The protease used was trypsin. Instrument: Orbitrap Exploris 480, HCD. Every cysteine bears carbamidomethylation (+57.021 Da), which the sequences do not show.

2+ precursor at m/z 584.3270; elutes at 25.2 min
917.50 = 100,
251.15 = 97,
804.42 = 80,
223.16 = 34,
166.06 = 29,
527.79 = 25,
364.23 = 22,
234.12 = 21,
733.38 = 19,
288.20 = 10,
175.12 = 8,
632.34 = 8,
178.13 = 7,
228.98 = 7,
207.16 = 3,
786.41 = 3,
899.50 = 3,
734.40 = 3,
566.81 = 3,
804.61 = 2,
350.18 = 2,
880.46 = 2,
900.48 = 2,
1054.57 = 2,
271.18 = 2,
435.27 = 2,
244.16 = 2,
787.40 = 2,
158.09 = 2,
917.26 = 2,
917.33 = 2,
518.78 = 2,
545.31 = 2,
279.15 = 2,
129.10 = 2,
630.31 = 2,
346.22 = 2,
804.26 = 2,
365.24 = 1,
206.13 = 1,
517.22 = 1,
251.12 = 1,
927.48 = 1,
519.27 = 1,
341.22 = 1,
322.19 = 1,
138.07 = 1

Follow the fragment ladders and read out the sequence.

From precursor m/z 584.3270 and charge 2+, the neutral mass comes to 1166.639 Da.

Reading from the C-terminal end, the y series starts at water plus a proton (19.018):
y1 175.12: +156.10 = R
y2 288.20: +113.08 = L/I
y4 545.31: +257.11 = a gap, perhaps A + W, or E + Q
y5 632.34: +87.03 = S
y6 733.38: +101.04 = T
y7 804.42: +71.04 = A
y8 917.50: +113.08 = L/I
y9 1054.57: +137.07 = H
What remains between the final y ion and the whole peptide (MH+)? 113.08 = L/I

The b ladder begins at 1.007 (a proton) and is read from the N-terminus:
b2 251.15: +250.14 = a gap, perhaps H + L/I
b3 364.23: +113.08 = L/I
b4 435.27: +71.04 = A
b(n) 880.46: +445.19 = a gap that this step does not resolve
What remains between the final b ion and the whole peptide (MH+, less water)? 269.18 = a gap, perhaps L/I + R

These steps get as far as LHLATS[257.11 Da]LR, leaving the gaps open. L is written for L/I.

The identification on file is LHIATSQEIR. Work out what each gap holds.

- QE: calculated 257.101, observed 257.11
The peptide's calculated mass is 1166.641 Da.

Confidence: secure
Identified fragments: {"y1": 175.12, "y2": 288.20, "y4": 545.31, "y5": 632.34, "y6": 733.38, "y7": 804.42, "y8": 917.50, "y9": 1054.57, "y9++": 527.79, "b2": 251.15, "b3": 364.23, "b4": 435.27, "b8": 880.46, "y1-NH3": 158.09, "y2-NH3": 271.18, "y7-H2O": 786.41, "y8-H2O": 899.50, "y8-NH3": 900.48, "y9-H2O++": 518.78, "y9-NH3++": 519.27, "b3-H2O": 346.22, "a2": 223.16, "internal-HIA": 322.19}